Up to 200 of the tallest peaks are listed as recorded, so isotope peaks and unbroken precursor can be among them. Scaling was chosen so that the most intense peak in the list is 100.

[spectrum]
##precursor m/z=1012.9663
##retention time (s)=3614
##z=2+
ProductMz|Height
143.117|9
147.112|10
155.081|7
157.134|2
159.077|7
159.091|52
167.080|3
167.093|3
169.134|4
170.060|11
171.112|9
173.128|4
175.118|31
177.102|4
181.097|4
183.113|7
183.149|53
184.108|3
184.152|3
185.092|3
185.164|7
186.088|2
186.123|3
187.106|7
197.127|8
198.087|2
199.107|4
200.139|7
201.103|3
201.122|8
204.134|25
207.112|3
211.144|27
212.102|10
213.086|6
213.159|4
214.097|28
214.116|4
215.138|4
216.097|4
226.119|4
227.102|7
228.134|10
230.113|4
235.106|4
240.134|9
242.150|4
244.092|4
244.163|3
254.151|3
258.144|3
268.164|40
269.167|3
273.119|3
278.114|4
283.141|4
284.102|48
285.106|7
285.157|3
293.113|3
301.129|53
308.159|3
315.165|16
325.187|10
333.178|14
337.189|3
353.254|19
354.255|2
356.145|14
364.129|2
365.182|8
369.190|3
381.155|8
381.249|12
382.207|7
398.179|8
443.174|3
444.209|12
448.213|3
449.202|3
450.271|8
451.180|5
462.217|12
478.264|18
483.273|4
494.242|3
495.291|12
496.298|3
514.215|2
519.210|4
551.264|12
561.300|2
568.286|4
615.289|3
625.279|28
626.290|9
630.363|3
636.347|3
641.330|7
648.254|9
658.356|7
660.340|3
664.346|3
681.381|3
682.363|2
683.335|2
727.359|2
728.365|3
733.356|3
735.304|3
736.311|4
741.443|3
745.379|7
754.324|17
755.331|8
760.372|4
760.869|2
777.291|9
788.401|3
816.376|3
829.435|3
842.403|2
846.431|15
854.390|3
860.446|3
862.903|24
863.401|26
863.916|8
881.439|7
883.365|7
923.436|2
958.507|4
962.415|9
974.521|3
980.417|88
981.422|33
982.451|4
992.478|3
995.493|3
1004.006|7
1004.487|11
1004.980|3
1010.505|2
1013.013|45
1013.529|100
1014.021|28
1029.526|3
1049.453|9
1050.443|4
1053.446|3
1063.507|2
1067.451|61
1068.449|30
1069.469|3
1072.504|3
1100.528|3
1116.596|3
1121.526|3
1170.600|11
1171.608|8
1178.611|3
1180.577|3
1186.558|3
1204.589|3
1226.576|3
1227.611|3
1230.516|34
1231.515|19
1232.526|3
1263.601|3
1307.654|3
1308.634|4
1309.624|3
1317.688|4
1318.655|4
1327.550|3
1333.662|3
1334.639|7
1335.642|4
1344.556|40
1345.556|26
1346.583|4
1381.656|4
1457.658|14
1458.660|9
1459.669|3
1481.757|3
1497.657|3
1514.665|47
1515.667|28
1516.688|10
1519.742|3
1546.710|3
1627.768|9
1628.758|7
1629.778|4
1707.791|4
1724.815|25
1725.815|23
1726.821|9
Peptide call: WNPLGLNYSPEEYEE[Carbamidomethyl]K 0.45; alternatively WNPLGLNYSPEEYEEK[Carbamidomethyl] 0.30
The fragments leave the site open.
Peak assignments (top candidate): LG-28 internal (143.117), y1 (147.112), imm. W (159.091), SP-18 internal (167.080), LG internal (171.112), PL-28 internal (183.149), NP-28 internal (184.108), PL-28 internal M+1 (184.152), SP internal (185.092), PE-28 internal (199.107), LN-28 internal (200.139), PL internal (211.144), NP internal (212.102), PE internal (227.102), LN internal (228.134), PLG internal (268.164), PLG internal M+1 (269.167), NY internal (278.114), b2-17 (284.102), b2-17 M+1 (285.106), GLN internal (285.157), EY internal (293.113), b2 (301.129), y2-18 (315.165), NPL internal (325.187), y2 (333.178), PEE internal (356.145), b3-17 (381.155), PLGL internal (381.249), NPLG internal (382.207), b3 (398.179), SPEE internal (443.174), y3-18 (444.209), y3 (462.217), b4-17 (494.242), PLGLN internal (495.291), PLGLN internal M+1 (496.298), PEEY internal (519.210), b5-17 (551.264), b5 (568.286), y4 (625.279), PEEYE internal (648.254), PLGLNY internal (658.356), b6-17 (664.346), b6 (681.381), y5-18 (736.311), y5 (754.324), y5 M+1 (755.331), y14-17^2 (854.390), y14^2 (862.903), y14^2 M+1 (863.401), y6 (883.365), y7-18 (962.415), y7 (980.417), y7 M+1 (981.422), y8-18 (1049.453), y8 (1067.451), y8 M+1 (1068.449), y9 (1230.516), y9 M+1 (1231.515), y9 M+2 (1232.526), y10 (1344.556), y10 M+1 (1345.556), y11 (1457.658), y11 M+1 (1458.660), y11 M+2 (1459.669), y12 (1514.665), y12 M+1 (1515.667), y13 (1627.768), y13 M+1 (1628.758), y14-17 (1707.791), y14 (1724.815), y14 M+1 (1725.815), y14 M+2 (1726.821)

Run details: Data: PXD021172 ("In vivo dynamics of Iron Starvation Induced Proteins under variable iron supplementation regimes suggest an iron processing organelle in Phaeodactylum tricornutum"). Taxon: Phaeodactylum tricornutum. Proteolysis was carried out with trypsin. Acquisition was done on Q Exactive Plus.